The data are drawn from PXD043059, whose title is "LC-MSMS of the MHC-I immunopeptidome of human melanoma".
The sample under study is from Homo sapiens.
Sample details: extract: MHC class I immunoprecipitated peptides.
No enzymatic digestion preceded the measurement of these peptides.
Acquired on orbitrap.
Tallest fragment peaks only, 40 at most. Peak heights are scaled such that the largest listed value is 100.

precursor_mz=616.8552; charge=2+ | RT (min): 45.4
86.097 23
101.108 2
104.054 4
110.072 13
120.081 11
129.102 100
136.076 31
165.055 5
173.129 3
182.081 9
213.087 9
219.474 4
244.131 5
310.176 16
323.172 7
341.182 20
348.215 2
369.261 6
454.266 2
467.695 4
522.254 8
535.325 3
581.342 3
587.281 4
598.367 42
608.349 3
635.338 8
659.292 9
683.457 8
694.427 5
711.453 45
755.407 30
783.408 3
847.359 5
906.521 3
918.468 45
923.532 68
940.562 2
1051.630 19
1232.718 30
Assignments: imm(L/I) at 86.097; a1+ at 101.108; imm(Y) at 136.076; y1+ at 182.081; int(PD) at 213.087; int(DK) at 244.131; y2+ at 310.176; int(PDK) at 341.182; int(LPDK) at 454.266; y4+ at 522.254; b5-NH3+ at 581.342; b5+ at 598.367; y5+ at 635.338; a6+ at 683.457; b6-NH3+ at 694.427; b6+ at 711.453; b8+ at 923.532; b9+ at 1051.630
Peptide: KVRVDLPDKY - highly likely, 90%
Mods: none; Formula: C56H93N15O16; Calculated mass: 1231.6925 Da; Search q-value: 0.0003; Protein match: Ubiquitin-conjugating enzyme E2 H (UBE2H, P62256); Location: 52-61; Protein's organism: Homo sapiens; Measured neutral mass: 1231.696 Da; Order taken from the database: K1-D5, P7-D8